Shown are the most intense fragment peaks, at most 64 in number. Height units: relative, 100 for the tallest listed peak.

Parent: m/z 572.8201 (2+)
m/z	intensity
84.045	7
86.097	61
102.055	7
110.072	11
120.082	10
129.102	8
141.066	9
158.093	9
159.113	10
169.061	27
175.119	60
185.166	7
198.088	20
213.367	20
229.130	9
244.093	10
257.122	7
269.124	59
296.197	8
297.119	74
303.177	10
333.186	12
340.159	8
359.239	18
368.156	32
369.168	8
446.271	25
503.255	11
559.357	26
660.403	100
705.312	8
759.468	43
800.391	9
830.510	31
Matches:
- EGGAAVTLLSAR | high
Mods: none
Calculated monoisotopic mass: 1143.6248 Da
Mass error: +0.8 ppm
Explained intensity: 70%
Backbone bonds with an ion: 8 of 11
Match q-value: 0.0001
Stretches of unproven order: E1-G3, S10-A11
Fragment matches:
175.119  y(1) +R
333.186  y(3) +SA
446.271  y(4) +L
559.357  y(5) +L
660.403  y(6) +T
759.468  y(7) +V
830.510  y(8) +A
244.093  b(3) +EGG
158.093  y(1)-NH3
229.130  y(2)-NH3
169.061  b(2)-H2O
297.119  b(4)-H2O
368.156  b(5)-H2O
102.055  a(1)
257.122  GGAA internal
84.045  Imm-E-H2O
86.097  Imm-L/I

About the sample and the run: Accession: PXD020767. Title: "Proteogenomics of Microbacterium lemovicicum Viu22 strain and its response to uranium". The material is from Microbacterium sp. LEw-1055. Sample details: strain: Viu22. Proteins were subjected to digestion with trypsin. Tandem mass spectra were obtained on Q Exactive HF.